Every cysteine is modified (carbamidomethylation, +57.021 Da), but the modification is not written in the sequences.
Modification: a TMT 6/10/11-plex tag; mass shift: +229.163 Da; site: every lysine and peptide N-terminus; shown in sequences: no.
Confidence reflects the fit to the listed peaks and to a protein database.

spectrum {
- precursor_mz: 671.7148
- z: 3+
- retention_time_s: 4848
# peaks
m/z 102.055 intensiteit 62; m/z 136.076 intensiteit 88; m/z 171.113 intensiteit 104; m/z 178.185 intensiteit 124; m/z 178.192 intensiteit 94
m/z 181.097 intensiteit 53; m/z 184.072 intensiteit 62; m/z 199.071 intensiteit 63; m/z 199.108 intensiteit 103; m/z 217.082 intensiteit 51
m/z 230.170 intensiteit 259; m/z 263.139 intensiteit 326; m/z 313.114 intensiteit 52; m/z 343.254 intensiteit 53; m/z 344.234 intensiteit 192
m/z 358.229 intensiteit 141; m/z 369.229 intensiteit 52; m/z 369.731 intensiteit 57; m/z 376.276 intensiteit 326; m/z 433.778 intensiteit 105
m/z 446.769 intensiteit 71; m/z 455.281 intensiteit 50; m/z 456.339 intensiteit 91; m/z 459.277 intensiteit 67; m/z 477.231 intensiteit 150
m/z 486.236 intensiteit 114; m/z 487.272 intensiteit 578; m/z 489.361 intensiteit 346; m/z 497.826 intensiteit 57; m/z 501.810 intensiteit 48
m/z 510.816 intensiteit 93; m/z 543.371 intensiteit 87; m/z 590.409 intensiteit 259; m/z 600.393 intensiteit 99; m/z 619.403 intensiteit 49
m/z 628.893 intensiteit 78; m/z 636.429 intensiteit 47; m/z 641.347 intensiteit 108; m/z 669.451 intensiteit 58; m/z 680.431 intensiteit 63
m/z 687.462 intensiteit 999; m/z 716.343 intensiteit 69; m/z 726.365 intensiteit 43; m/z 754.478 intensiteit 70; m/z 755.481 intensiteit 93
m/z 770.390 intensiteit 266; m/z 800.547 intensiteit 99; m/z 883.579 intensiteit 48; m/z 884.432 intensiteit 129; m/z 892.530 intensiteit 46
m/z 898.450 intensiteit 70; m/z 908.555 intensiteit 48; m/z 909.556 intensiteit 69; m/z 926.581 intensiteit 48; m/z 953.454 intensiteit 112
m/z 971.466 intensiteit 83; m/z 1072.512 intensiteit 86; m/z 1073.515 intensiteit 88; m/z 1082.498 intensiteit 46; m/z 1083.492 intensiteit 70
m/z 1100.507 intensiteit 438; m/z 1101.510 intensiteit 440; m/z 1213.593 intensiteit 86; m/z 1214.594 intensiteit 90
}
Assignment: QEPGENSEILPTLK (confidence 99%)
PTMs: only the fixed ones
Monoisotopic mass: 2012.1196 Da
Matched intensity: 68%
Backbone bonds with an ion: 12 of 13
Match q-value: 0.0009
Source protein: Glutathione peroxidase 3 (GPX3, P22352)
Stretches of unproven order: P3-G4
Assignments: 102.055: E immonium, 171.113: int PT-28, 181.097: int PT-18, 199.071: int SE-18, 199.108: int PT, 217.082: int SE, 230.170: whole tag, 344.234: y4^2, 358.229: b1, 376.276: y1, 459.277: a2, 487.272: b2, 489.361: y2, 590.409: y3, 641.347: b4, 669.451: y4-18, 687.462: y4, 770.390: b5, 800.547: y5, 884.432: b6, 953.454: b7-18, 971.466: b7, 1072.512: a8, 1073.515: a8 iso1, 1082.498: b8-18, 1083.492: b8-17, 1100.507: b8, 1101.510: b8 iso1, 1213.593: b9, 1214.594: b9 iso1

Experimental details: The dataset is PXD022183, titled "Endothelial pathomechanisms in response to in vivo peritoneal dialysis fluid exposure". The material is from Homo sapiens. The study examines how exposure to conventional glucose-based peritoneal dialysis fluid changes the proteome of peritoneal vascular endothelium. Omental arterioles were micro-dissected from biopsies of children on peritoneal dialysis and of age-matched controls with normal renal function, then compared by TMT multiplexed proteomics; a parallel in vitro endothelial cell model tested dialysis fluid with and without alanyl-glutamine. Proteins were digested with trypsin. Note that the data were acquired on Q Exactive with HCD fragmentation.